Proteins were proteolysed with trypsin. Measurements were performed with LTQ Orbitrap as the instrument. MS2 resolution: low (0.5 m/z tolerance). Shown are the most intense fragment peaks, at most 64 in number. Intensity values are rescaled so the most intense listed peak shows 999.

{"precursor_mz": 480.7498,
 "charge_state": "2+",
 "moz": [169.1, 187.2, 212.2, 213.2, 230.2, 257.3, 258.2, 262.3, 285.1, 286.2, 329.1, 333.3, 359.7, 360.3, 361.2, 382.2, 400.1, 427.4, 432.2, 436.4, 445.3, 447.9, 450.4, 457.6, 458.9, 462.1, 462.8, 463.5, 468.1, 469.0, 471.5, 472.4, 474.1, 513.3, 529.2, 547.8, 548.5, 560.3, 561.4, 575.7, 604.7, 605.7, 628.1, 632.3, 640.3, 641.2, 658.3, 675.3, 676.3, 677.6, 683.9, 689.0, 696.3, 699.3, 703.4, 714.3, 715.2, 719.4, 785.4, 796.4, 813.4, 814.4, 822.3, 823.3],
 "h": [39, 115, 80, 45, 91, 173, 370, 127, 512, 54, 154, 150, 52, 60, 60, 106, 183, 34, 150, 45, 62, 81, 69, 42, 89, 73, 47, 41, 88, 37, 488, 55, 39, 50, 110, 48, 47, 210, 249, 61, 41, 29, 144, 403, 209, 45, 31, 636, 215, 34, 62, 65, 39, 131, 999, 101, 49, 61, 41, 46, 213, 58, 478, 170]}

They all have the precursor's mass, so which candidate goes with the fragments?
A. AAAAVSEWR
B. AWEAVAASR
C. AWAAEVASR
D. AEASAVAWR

Candidate C. Compare the matched b and y ions: 5 for A, 7 for B, 13 for C and 6 for D.

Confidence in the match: 0.99
Matched peaks:
y2 +SR: 262.3
y3 +A: 333.3
y4 +V: 432.2
y5 +E: 561.4
y6 +A: 632.3
y7 +A: 703.4
b2 +AW: 258.2
b3 +A: 329.1
b4 +A: 400.1
b5 +E: 529.2
b6 +V: 628.1
b7 +A: 699.3
b4-H2O: 382.2
a2: 230.2
prec-H2O 2+: 471.5